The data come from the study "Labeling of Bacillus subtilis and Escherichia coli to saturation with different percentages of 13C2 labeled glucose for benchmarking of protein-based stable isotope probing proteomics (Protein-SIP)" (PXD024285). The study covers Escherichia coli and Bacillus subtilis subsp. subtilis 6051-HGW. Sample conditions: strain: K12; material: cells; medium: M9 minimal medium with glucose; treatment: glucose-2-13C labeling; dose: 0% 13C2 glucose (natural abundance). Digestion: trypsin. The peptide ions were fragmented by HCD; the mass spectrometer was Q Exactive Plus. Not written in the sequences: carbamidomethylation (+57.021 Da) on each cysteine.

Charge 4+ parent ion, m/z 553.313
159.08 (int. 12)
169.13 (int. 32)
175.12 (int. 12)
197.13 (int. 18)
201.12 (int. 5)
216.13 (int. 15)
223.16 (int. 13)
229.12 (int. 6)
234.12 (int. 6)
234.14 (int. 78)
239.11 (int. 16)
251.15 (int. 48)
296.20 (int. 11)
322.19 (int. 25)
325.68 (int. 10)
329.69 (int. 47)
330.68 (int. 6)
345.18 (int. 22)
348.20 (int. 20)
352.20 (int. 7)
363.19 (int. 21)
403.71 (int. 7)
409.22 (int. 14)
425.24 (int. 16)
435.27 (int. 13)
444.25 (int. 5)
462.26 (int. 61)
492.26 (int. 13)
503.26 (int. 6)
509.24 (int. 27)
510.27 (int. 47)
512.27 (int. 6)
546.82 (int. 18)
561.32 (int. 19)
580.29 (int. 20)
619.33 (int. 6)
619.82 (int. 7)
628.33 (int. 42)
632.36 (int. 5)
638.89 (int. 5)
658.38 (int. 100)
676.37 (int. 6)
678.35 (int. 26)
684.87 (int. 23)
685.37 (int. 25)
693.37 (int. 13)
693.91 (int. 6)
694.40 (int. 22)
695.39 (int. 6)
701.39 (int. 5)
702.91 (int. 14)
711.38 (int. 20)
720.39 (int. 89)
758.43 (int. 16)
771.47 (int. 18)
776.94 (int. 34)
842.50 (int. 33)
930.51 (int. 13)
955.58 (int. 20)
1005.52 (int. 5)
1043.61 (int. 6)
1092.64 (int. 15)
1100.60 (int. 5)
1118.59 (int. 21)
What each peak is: 159.08 (b_2+) | 169.13 (PV-CO internal) | 197.13 (PV internal) | 201.12 (VE-CO internal) | 216.13 (y_2-H2O+) | 223.16 (LH-CO internal) | 229.12 (VE internal) | 234.14 (y_2+) | 239.11 (HT internal) | 251.15 (LH internal) | 296.20 (PVV internal) | 322.19 (ALH internal) | 329.69 (y_6++) | 330.68 (b_7-H2O++) | 345.18 (y_3-H2O+) | 352.20 (LHT internal) | 363.19 (y_3+) | 403.71 (b_8++) | 409.22 (b_4+) | 425.24 (PVVE internal) | 435.27 (AIHL internal) | 444.25 (y_4-H2O+) | 462.26 (y_4+) | 492.26 (b_5-H2O+) | 503.26 (b_10++) | 510.27 (b_5+) | 512.27 (PVVES internal) | 546.82 (y_10++) | 561.32 (y_5+) | 619.33 (b_12-H2O++) | 619.82 (b_12-NH3++) | 628.33 (b_12++) | 638.89 (y_12++) | 658.38 (y_6+) | 678.35 (b_7+) | 684.87 (b_13++) | 685.37 (b_13++ M+1) | 693.91 (y_13-H2O++) | 694.40 (y_13-NH3++) | 702.91 (y_13++) | 711.38 (b_14-H2O++) | 720.39 (b_14++) | 758.43 (y_14-NH3++) | 771.47 (y_7+) | 776.94 (b_15++) | 842.50 (y_8+) | 955.58 (y_9+) | 1005.52 (b_10+) | 1092.64 (y_10+) | 1100.60 (b_11-H2O+) | 1118.59 (b_11+)
Best match: SALHTPAQQAIHLALPVVESK - 0.99
Chemical formula: C99H164N28O29; Calculated mass: 2209.2219 Da; Matched intensity: 89%; From protein: Multifunctional conjugation protein TraI (traI, P14565); Location: 858-878; Species: Escherichia coli; Neutral mass: 2209.223 Da; Order taken from the database: S1-A2, L3-H4, P6-A7, S20-K21